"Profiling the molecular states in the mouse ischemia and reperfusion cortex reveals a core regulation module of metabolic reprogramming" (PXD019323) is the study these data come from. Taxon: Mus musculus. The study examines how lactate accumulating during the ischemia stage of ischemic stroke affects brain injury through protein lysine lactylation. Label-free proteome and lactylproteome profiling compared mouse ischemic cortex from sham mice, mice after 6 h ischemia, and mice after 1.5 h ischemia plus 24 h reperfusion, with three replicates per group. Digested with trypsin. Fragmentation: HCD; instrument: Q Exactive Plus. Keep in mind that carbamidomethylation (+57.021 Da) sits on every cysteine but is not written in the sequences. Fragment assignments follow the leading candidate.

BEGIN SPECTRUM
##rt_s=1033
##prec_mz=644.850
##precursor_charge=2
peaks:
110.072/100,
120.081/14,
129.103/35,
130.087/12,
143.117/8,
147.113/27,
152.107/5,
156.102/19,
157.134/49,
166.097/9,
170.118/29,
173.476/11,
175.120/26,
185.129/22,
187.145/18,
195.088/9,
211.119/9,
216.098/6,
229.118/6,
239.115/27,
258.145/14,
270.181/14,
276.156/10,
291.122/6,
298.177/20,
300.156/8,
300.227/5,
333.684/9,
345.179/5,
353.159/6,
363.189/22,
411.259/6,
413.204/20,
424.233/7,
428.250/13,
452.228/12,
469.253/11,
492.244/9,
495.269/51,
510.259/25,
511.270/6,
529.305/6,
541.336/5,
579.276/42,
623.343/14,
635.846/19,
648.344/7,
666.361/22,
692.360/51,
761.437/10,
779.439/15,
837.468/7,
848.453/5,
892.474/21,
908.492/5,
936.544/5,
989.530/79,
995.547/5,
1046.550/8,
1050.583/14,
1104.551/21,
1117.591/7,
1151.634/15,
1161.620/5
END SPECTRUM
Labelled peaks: {"y1": 147.113, "y2": 276.156, "y3": 363.189, "y4": 510.259, "y5": 623.343, "y6": 837.468, "y7": 936.544, "y8": 1050.583, "y9": 1151.634, "b2": 239.115, "b3": 353.159, "b4": 452.228, "b5": 666.361, "b5++": 333.684, "b6": 779.439, "y1-H2O": 129.103, "y1-NH3": 130.087, "y2-H2O": 258.145, "y3-H2O": 345.179, "y4-H2O": 492.244, "b5-H2O": 648.344, "b6-H2O": 761.437, "b7-H2O": 908.492, "a2": 211.119, "a4": 424.233, "precursor-H2O++": 635.846, "int NVK(hib)": 428.250, "int NVK(hib)I": 541.336, "immonium H": 110.072, "immonium F": 120.081}
Assignment: HTNVK(hib)IFSEK (90%)
Modified residues: hydroxyisobutyrylation on K5
Formula: C58H93N15O18
Calculated monoisotopic mass: 1287.6823 Da
Share of listed intensity explained: 45%
Cleavages seen: 9 of 9
Protein: NCK-interacting protein with SH3 domain (Nckipsd, Q9ESJ4)
Protein positions: 572-581